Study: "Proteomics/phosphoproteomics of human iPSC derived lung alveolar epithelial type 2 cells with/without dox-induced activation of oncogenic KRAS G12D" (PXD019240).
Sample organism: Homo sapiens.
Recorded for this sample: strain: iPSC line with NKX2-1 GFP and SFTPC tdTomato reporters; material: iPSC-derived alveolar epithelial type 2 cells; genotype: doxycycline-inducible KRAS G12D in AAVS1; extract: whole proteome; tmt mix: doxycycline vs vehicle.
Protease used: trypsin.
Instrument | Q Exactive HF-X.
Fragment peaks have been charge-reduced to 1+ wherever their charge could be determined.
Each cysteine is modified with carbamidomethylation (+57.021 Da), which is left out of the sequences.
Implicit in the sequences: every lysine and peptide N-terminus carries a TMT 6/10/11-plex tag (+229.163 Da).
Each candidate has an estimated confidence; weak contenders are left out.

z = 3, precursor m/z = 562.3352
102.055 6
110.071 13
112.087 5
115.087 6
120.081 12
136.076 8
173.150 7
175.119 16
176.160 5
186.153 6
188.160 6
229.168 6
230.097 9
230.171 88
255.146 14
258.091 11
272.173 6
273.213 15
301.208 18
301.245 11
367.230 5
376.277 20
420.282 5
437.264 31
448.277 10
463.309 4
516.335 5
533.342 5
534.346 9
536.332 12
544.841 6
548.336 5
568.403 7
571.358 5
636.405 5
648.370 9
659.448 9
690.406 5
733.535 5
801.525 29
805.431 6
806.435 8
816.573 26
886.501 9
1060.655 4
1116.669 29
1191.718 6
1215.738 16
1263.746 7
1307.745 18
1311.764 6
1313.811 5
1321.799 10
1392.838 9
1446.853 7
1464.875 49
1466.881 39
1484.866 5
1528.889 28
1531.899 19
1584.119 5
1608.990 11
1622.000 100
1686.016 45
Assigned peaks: 376.277 [y1 +K], 733.535 [y2 +K], 301.208 [b1 +A], 448.277 [b2 +F], 690.406 [b4 +LE], 805.431 [b5 +D], 816.573 [y3-CH4SO], 273.213 [a1], 420.282 [a2], 102.055 [imm. E], 120.081 [imm. F], 230.171 [cleaved tag]
Candidates:
1. AFLEDM[Oxidation]KK (90%)
Elemental formula: C68[13C]12H132N13[15N]3O20S
Explained intensity: 23%
Backbone bonds with an ion: 6 of 7
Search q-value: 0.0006
Protein match: THUMP domain-containing protein 1 (THUMPD1, Q9NXG2)
Neutral mass: 1683.984 Da
Order not shown by the fragments: L3-E4